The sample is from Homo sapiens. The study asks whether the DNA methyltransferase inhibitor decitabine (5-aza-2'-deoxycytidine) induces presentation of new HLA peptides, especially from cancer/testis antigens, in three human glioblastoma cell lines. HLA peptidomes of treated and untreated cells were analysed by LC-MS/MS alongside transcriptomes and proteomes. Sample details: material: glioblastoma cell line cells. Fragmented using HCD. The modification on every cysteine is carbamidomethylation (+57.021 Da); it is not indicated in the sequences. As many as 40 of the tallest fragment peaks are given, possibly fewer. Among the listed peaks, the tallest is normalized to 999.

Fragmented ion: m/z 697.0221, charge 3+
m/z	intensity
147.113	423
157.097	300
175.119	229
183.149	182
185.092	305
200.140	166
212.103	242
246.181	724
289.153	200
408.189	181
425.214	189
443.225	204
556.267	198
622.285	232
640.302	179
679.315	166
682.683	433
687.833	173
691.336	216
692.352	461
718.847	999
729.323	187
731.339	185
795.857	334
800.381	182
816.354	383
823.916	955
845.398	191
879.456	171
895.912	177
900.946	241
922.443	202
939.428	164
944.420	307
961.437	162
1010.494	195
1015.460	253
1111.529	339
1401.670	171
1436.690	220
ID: [Carbamyl]-SPSKPLPEVTDEYKNDVK
Estimated probability: 90%
PTMs: carbamylation on the N-terminus
Matched intensity: 46%
Protein: Lupus La protein (SSB, P05455)
Location: 92-109
Species: Homo sapiens
Neutral mass: 2088.044 Da
Residues whose order the peaks leave open: S1-K4, P5-L6, P7-E8, T10-D16
Fragment assignments:
147.113 y1+
157.097 int. PS-CO
185.092 int. PS
246.181 y2+
425.214 b4-H2O+
443.225 b4+
556.267 y9++
718.847 y12++
823.916 y14++
879.456 b8+
922.443 b16++
1111.529 y9+
1436.690 y12+